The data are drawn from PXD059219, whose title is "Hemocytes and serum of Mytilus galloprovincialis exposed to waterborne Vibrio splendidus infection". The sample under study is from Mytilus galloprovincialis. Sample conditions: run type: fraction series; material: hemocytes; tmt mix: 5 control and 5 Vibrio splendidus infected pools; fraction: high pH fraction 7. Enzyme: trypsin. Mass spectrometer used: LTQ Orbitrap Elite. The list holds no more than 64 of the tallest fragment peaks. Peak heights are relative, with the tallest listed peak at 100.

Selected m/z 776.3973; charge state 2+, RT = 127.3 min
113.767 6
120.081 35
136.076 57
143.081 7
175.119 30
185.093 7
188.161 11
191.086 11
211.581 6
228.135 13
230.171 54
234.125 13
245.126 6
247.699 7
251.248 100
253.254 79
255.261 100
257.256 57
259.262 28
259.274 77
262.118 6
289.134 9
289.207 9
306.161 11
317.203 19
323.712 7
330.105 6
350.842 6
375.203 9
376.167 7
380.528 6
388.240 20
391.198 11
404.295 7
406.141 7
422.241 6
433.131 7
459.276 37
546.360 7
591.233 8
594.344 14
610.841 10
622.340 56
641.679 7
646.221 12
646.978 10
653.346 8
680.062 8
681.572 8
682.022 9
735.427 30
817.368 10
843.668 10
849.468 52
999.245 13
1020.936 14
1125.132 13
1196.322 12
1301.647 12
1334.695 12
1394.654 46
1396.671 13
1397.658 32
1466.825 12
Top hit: [+229.1629]-SAAYINFYSMR
Confidence: secure
Modified residues: a TMT 6/10/11-plex tag on the N-terminus
Chemical formula: C68[13C]4H107N16[15N]O19S
Explained intensity: 35%
Bond coverage: 8 of 10
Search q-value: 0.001
Protein's organism: Mytilus galloprovincialis
Neutral mass: 1550.780 Da
Residues the ladder does not order: F7-S9
Peak annotations:
  120.08 Imm-F
  136.08 Imm-Y
  175.12 y1
  230.17 whole tag
  289.13 y2-NH3
  289.21 a1
  306.16 y2
  317.20 b1
  375.20 int. INF
  376.17 y3-NH3
  388.24 b2
  391.20 int. YIN
  459.28 b3
  594.34 a4
  622.34 b4
  735.43 b5
  817.37 y6
  849.47 b6